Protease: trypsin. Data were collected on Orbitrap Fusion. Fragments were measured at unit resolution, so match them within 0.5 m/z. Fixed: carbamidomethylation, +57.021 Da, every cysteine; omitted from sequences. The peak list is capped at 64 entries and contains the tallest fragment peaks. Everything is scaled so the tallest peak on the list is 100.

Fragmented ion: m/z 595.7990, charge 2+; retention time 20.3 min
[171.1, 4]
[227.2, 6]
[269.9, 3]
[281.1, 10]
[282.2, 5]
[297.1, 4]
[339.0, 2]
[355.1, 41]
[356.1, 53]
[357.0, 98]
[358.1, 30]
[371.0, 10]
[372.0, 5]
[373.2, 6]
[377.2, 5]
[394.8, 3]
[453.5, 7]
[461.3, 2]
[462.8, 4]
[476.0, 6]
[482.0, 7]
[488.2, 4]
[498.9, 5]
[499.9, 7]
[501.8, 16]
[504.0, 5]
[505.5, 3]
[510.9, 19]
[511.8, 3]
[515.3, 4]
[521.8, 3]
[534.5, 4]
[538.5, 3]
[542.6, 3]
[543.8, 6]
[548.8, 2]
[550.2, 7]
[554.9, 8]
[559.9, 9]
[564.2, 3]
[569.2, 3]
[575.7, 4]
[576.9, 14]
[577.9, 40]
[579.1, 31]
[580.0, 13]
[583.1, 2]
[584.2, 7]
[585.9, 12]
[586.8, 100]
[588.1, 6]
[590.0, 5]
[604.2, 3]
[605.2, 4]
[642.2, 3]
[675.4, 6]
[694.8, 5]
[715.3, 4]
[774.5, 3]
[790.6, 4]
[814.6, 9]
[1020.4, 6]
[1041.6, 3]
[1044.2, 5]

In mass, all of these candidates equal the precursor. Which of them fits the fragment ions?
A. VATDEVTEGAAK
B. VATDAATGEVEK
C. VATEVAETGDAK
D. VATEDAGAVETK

D, i.e. VATEDAGAVETK.

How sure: 99%
Peak annotations:
mz,ion
171.1,b2
373.2,a4
377.2,y3
488.2,a5
501.8,y10-H2O++
510.9,y10++
586.8,precursor-H2O++
604.2,y6
675.4,y7
715.3,b8
814.6,b9
1020.4,y10